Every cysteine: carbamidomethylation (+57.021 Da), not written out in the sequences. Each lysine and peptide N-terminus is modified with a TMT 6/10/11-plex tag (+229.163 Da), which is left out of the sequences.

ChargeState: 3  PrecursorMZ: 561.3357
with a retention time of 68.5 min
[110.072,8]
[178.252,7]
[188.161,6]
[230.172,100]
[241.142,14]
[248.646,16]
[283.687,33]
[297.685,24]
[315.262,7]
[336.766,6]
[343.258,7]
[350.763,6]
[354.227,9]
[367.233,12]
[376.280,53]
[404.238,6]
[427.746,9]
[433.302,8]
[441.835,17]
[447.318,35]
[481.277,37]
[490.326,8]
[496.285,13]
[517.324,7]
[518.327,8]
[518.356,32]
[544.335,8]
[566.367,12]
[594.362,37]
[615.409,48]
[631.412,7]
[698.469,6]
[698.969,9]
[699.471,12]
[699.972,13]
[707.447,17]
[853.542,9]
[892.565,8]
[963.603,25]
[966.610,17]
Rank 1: HNIIM[Oxidation]VNPAAK
Probability: 0.99
PTMs: oxidation on M5
Elemental formula: C69[13C]8H130N18[15N]2O19S
Monoisotopic mass: 1680.9751 Da
Mass error: +6.0 ppm
Backbone bonds with an ion: 9 of 10
Protein: Electron transfer flavoprotein small subunit (Dhaf_2776, B8FX81)
Protein positions: 263-273
Species: Desulfitobacterium hafniense
Peptide ends: one end was not made by the enzyme
Residues whose order the peaks leave open: V6-N7
Ion assignments:
Imm-H	110.072
cleaved tag	230.172
b2^2	241.142
b3^2	297.685
b4^2	354.227
b1	367.233
y1	376.280
b5^2	427.746
y2	447.318
b2	481.277
y3	518.356
a3	566.367
b3	594.362
y4	615.409
b4	707.447

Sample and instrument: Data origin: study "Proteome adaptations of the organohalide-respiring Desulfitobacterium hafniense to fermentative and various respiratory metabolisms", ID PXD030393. Source organism: Desulfitobacterium hafniense DCB-2. Experimental condition: strain: DCB-2; material: cells; extract: OFF-Gel peptide fraction; fraction: 12. Peptides were generated by digestion with trypsin. Peptides were fragmented with HCD and the spectra were recorded on Orbitrap Fusion Lumos.